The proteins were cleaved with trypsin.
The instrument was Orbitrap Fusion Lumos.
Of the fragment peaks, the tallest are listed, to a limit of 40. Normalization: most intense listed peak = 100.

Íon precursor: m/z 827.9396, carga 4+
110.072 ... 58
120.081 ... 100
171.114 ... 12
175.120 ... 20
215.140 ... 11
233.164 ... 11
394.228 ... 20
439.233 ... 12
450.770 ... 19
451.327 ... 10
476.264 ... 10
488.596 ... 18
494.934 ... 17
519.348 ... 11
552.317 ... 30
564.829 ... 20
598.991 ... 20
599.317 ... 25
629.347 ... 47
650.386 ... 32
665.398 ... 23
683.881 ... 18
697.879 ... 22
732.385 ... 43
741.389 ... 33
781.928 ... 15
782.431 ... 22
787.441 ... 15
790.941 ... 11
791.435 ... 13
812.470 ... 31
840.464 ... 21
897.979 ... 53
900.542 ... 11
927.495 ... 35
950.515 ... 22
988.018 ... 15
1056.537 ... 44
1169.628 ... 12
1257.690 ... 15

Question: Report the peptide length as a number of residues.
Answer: 25 residues long.

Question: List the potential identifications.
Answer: [+304.2071]-LTMHLVEEHSVVDPTFIEDFLLTYR 99%

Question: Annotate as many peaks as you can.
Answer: y1 +R (175.120); y3 +TY (439.233); y4 +L (552.317); y5 +L (665.398); y6 +F (812.470); y7 +D (927.495); y8 +E (1056.537); y9 +I (1169.628); b2 +[+304.2071]-LT (519.348); b3 +M (650.386); b4 +H (787.441); b4^2 (394.228); b5 +L (900.542); b5^2 (450.770); b7^2 +VE (564.829); b8 +E (1257.690); b8^2 (629.347); b9^2 +H (697.879); b10^2 +S (741.389); b12^2 +VV (840.464); b13^2 +D (897.979); b13^3 (598.991); b10-18^2 (732.385); b11-18^2 (781.928); b15-18^2 (988.018); internal LT (215.140); Imm-H (110.072); Imm-F (120.081); b11-18^2 iso1 (782.431)

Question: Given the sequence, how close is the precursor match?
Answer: The expected m/z is 827.9354, making the error +5.1 ppm.

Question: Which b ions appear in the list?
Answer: b2, b3, b4, b5, b7, b8, b9, b10, b12 and b13.